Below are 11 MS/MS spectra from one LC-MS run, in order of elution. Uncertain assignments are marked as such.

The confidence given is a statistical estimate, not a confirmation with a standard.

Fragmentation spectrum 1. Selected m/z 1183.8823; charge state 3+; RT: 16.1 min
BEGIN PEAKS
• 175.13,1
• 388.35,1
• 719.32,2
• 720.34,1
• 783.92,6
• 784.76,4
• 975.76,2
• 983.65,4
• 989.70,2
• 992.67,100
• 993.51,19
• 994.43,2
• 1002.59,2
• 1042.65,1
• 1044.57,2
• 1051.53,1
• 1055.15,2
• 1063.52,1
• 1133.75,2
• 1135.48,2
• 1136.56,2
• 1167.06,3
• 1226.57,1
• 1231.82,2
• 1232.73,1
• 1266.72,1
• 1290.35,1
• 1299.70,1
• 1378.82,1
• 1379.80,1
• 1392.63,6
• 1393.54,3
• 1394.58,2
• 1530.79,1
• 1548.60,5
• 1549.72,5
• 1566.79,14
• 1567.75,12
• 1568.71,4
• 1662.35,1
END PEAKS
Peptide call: LQTICMSGTGMRSVTGTPYWM[+15.9949]S[-18.0106]PEVISGEGYGR (very low) / LQTICMSGTGMRSVTGTPYWM[+15.9949]SPEVIS[-18.0106]GEGYGR (very low) / LQTICMSGTGMRSVTGTPYWM[+15.9949]SPE[-18.0106]VISGEGYGR (very low) / LQTICMSGTGMRSVTGTPYWM[+15.9949]SPEVISGE[-18.0106]GYGR (very low)
Assignments (first sequence): y18-18^2 at 983.65, y18^2 at 992.67, b15 at 1566.79, b15 isotope at 1567.75

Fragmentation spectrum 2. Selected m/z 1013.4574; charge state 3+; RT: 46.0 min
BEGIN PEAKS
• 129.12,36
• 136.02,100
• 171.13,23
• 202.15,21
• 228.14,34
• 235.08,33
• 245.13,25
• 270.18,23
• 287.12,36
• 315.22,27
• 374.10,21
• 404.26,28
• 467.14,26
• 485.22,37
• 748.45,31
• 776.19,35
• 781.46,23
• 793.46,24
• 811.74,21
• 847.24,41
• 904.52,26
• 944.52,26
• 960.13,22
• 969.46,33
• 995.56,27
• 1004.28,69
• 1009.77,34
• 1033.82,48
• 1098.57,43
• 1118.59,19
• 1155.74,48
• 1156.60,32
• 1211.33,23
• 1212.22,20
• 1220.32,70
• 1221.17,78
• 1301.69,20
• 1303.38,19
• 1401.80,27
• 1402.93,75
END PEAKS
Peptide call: KSPATPQAKPDGVTATAADEEEDEYSGGLC selected as M+1 (fairly high)
Assignments: imm Y at 136.02, y2 at 235.08, b5-18 at 467.14, b5 at 485.22, b16^2 at 776.19, b8 at 781.46, b17^2 at 811.74, b18^2 at 847.24, b19^2 at 904.52, b20-18^2 at 960.13, b20^2 at 969.46, b21^2 at 1033.82, b23^2 at 1155.74, b24-18^2 at 1211.33, b24^2 at 1220.32, b25^2 at 1301.69

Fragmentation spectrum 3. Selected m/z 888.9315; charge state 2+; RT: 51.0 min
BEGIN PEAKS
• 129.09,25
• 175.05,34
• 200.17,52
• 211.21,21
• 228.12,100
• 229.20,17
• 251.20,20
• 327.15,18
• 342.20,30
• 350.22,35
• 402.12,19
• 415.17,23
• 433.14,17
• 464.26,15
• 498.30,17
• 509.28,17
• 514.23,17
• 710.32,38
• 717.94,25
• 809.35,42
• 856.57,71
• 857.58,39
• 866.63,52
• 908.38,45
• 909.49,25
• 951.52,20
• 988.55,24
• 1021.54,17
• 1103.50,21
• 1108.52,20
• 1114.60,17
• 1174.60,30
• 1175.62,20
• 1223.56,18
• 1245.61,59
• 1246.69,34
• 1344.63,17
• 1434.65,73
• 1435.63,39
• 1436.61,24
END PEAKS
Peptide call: NLNPNDSIVVNSCQMK selected as M+1 (fairly high)
Assignments: y1-18 at 129.09, a2 at 200.17, b2-17 at 211.21, b2 at 228.12, b3 at 342.20, y4 at 509.28, y6 at 710.32, y13^2 at 717.94, y7 at 809.35, y8 at 908.38, y8 isotope at 909.49, y9 at 1021.54, y10 at 1108.52, y11 at 1223.56, y13 at 1434.65, y13 isotope at 1435.63

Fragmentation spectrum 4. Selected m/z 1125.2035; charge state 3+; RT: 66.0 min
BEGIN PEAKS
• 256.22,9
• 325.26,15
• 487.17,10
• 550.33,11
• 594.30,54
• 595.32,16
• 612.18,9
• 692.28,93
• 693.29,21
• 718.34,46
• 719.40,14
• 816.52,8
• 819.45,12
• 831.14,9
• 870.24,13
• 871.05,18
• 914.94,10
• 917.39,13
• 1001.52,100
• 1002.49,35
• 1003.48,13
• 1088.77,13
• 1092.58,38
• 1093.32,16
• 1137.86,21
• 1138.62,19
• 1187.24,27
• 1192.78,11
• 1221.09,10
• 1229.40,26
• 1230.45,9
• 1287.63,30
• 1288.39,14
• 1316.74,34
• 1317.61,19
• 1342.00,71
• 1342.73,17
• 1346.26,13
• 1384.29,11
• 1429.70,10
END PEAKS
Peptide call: RVS[+79.9663]GPDPKPGSNCSPAQSVLSEVPSVPTNGMAK (fairly high)
Assignments: b2 at 256.22, b3-98 at 325.26, b10-98^2 at 487.17, b6-98 at 594.30, b6-98 isotope at 595.32, b6 at 692.28, b6 isotope at 693.29, y7 at 718.34, y7 isotope at 719.40, b8-98 at 819.45, b17-98^2 at 831.14, b17-18^2 at 871.05, b8 at 917.39, y10 at 1001.52, y10 isotope at 1002.49, b22-98^2 at 1088.77, prec-98^3 at 1092.58, b22^2 or b23-98^2 at 1137.86, b23^2 at 1187.24, y25^2 at 1229.40, y13 at 1316.74, y13 isotope at 1317.61, y27^2 at 1342.00, y14 at 1429.70

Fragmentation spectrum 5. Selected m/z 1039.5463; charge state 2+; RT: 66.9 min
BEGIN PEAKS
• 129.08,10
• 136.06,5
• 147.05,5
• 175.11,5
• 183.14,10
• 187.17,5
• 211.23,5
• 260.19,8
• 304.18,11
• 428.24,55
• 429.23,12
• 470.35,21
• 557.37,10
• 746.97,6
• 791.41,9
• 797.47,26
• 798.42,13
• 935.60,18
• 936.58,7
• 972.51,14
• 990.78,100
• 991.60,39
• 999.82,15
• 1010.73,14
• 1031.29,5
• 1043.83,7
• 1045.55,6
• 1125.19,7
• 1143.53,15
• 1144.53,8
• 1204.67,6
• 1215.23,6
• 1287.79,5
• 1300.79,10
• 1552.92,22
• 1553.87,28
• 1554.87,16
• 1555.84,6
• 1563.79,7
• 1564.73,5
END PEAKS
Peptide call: RMAS(ph)PPAPSPAPPAISPIIK (fairly high)
Order not fixed by the main ion series: R1-S4, P5-A7, P8-A11, P12-I15, P17-I19
Assignments: a1 or y1-18 at 129.08, y1 at 147.05, y2 or a2 at 260.19, b4-98 at 428.24, b4-98 isotope at 429.23, y4 at 470.35, y5 at 557.37, b7 at 791.41, y9 at 935.60, y9 isotope at 936.58, prec-98^2 at 990.78, b11-98 at 1045.55, b11 at 1143.53, b11 isotope at 1144.53, y13 at 1287.79, y16 at 1552.92

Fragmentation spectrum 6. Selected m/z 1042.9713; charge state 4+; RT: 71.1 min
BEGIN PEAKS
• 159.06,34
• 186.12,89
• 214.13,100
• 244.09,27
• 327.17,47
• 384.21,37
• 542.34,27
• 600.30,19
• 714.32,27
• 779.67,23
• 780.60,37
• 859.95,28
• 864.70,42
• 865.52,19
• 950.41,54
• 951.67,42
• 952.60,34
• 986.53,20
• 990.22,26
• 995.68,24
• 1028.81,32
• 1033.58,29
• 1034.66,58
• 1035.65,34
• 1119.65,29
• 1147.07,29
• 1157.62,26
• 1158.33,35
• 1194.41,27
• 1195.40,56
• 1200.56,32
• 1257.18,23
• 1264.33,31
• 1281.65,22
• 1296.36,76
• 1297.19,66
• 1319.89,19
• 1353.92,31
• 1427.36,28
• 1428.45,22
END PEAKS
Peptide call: NVLGWQDANSTEFDPTTSHPVVVDMPEHNPGQMGGTM(ox)R selected as M+1 (very low) / NVLGWQDANSTEFDPTTSHPVVVDMPEHN(deam)PGQMGGTM(ox)R (very low)
Assignments (first sequence): imm W at 159.06, a2 at 186.12, b2 at 214.13, b3 at 327.17, b4 at 384.21, a5 at 542.34, y13^2 at 714.32, y14^2 at 779.67, y24^3 at 864.70, y9 at 950.41, y28^3 at 1028.81, y19^2 at 1034.66, y32^3 at 1157.62, y33^3 at 1200.56, y35^3 at 1281.65, y24^2 at 1296.36, y25^2 at 1353.92, y26^2 at 1427.36

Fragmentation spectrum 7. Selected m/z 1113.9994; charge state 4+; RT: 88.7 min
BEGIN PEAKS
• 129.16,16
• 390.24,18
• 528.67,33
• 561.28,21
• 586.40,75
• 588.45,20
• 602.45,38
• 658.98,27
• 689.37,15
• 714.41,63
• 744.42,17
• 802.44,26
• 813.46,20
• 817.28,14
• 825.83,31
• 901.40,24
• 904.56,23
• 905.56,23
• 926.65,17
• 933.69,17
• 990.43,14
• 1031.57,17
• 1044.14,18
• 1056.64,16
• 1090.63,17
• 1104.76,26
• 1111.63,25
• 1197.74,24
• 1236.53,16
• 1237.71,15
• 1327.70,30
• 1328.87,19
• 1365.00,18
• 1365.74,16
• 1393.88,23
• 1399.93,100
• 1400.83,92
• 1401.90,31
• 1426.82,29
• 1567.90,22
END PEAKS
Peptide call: HHDFHHMNFIGNYASTFTWWDRIFGTDSQYNAYNEK selected as M+3 (fairly high)
Order not fixed by the main ion series: H1-N8, G11-N12, Y13-A14, S15-F17, T18-Q29, Y30-K36
Assignments: y1-18 or b2-18^2 at 129.16, y3 or b3 at 390.24, b8^2 at 528.67, b9^2 at 602.45, b10^2 at 658.98, b12^2 at 744.42, b13^2 or y14^2 at 825.83, y7 at 901.40, b8 at 1056.64, y19^2 at 1197.74, y22^2 at 1365.00, y26^2 at 1567.90

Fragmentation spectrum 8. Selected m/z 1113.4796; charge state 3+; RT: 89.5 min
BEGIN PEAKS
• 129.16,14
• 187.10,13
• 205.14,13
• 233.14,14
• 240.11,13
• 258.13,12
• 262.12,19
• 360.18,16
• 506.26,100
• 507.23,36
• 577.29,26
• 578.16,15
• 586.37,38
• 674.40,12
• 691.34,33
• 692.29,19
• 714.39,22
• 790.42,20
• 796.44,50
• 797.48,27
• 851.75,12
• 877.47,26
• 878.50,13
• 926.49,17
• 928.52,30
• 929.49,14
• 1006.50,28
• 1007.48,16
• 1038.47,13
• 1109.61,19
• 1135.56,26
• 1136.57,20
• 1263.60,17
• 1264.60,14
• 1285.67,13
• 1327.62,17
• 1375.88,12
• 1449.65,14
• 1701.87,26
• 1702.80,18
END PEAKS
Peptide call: MTSAFIDHFGFNDEEFGEQEESVNAPFDK selected as M+1 (medium) / MTSAFIDHFGFN(deam)DEEFGEQEESVNAPFDK (very low)
Assignments (first sequence): y1-18 at 129.16, a2 or y3^2 at 205.14, b2 at 233.14, y2 at 262.12, y4 at 506.26, y4 isotope at 507.23, y5 at 577.29, y6-17 at 674.40, y6 at 691.34, y7 at 790.42, y8 at 877.47, y8 isotope at 878.50, y9 at 1006.50, y9 isotope at 1007.48, y10 at 1135.56, y10 isotope at 1136.57, y11 at 1263.60, y11 isotope at 1264.60, y13 at 1449.65

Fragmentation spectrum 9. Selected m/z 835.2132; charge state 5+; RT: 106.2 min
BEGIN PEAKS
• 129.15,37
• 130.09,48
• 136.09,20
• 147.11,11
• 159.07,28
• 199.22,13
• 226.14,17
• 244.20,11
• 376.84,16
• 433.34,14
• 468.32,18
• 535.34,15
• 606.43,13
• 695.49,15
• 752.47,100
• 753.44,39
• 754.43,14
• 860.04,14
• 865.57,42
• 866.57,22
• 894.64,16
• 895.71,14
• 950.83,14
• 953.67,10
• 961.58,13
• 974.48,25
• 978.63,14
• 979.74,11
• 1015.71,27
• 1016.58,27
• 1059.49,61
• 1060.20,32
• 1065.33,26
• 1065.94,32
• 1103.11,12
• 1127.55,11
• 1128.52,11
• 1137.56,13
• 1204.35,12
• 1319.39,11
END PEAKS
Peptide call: DKGNFYEASDWFKEALQINQDHPDAWSLIGNLHLAK selected as M+1 (fairly high)
Order not fixed by the main ion series: D1-K2, G3-F5, Y6-D10, F12-H22, P23-A25, W26-S27, N31-L32, H33-A35
Assignments: y1-18 at 129.15, y1-17 at 130.09, imm Y at 136.09, y1 at 147.11, imm W at 159.07, b2-18 at 226.14, b2 at 244.20, y7^2 at 376.84, y8^2 at 433.34, y4 at 468.32, y6 at 695.49, y7 at 752.47, y7 isotope at 753.44, y8 at 865.57, y8 isotope at 866.57, y25^3 at 953.67, y9-17 at 961.58, b25^3 at 974.48, y9 at 978.63, b27^3 at 1065.33, b28^3 at 1103.11, b10 at 1127.55, y31^3 at 1204.35, b22^2 at 1319.39

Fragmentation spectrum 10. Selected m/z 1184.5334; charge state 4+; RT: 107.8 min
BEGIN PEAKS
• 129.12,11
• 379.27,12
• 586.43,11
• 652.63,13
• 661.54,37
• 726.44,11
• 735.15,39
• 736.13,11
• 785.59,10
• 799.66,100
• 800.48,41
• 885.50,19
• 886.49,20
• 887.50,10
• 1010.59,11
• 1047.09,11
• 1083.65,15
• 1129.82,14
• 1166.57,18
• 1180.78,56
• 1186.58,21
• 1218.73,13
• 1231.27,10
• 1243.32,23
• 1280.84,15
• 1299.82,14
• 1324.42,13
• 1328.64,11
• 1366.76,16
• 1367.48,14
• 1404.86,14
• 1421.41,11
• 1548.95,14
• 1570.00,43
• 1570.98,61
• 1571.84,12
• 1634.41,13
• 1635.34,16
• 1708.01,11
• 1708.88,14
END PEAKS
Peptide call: no reliable match

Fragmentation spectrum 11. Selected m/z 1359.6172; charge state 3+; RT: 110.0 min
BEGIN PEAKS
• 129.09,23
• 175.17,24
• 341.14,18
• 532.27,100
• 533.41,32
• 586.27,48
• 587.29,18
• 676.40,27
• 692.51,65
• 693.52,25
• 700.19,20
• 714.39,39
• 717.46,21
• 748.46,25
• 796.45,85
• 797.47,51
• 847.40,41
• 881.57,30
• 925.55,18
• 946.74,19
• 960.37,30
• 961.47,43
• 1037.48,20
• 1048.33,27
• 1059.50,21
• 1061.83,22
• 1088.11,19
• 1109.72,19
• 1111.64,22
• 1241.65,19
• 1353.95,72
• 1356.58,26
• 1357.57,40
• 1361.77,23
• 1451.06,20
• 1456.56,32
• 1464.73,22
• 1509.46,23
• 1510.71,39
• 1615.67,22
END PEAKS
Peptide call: YGSSHTDVIVTEDENTAEFFLQHVDSACVFWNASTR selected as M+1 (low) / YGSSHTDVIVTEDEN[+0.9840]TAEFFLQHVDSACVFWNASTR (very low) / YGSSHTDVIVTEDENTAEFFLQ[+0.9840]HVDSACVFWNASTR (very low)
Assignments (first sequence): y1 at 175.17, b5 at 532.27, b5 isotope at 533.41, y6-17 at 717.46, b7 at 748.46, b8 at 847.40, y7 at 881.57, b9 at 960.37, b19^2 at 1048.33, b10 at 1059.50, y11 at 1241.65, y12 at 1356.58, y26^2 at 1509.46, y28^2 at 1615.67

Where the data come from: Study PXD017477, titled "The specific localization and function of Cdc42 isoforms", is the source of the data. The sample is from Homo sapiens. The study asks whether the two splice isoforms of CDC42, the ubiquitous (CDC42u) and the brain isoform (CDC42b), bind different partners. GFP-tagged constitutively active forms of each isoform, and a GFP-only control, were expressed in HEK cells and pulled down with GFP-Trap beads. Co-precipitated proteins were identified by LC-MS/MS with 4 replicates per condition. Digestion: trypsin. The spectra come from Orbitrap Fusion, and fragmentation was by HCD. Fragment tolerance: 0.5 m/z.